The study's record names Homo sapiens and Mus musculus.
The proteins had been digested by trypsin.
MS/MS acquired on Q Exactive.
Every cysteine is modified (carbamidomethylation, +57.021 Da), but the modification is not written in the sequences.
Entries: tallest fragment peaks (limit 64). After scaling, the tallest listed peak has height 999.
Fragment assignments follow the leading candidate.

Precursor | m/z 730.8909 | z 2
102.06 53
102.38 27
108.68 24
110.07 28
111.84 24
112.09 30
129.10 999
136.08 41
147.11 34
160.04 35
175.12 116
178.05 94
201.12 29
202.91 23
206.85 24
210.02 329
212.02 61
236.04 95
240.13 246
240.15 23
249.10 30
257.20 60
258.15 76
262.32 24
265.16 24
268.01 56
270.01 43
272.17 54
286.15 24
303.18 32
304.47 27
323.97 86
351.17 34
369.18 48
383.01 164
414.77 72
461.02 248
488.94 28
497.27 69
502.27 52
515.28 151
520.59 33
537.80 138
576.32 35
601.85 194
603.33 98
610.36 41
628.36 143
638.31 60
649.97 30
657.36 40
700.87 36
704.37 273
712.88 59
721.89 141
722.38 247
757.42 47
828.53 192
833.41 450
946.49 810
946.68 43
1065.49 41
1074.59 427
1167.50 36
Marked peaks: y1 (175.12), y2 (303.18), y4 (502.27), y5 (603.33), y6 (704.37), y7 (833.41), y8 (946.49), y9 (1074.59), y9²⁺ (537.80), y10²⁺ (601.85), b4 (515.28), b5 (628.36), b6 (757.42), y2-NH3 (286.15), y11-H2O²⁺ (657.36), b3-H2O (369.18), b4-H2O (497.27), b5-H2O (610.36), a1 (102.06), precursor-NH3²⁺ (722.38), internal-EK-H2O (240.13), internal-KK (257.20), internal-EK (258.15), Imm-R-NH3 (112.09)
Ranked matches:
1. (+42.01)-SEKKLETTAQQR	0.85
Modifications: acetylation on the N-terminus; Theoretical neutral mass: 1459.7631 Da; Precursor mass error: +2.9 ppm; Protein match: Bifunctional 3'-5' exonuclease/ATP-dependent helicase WRN (WRN, Q14191); Residues: 2-13; Precursor neutral mass: 1459.767 Da; Residues whose order the peaks leave open: S1-E2, A9-Q10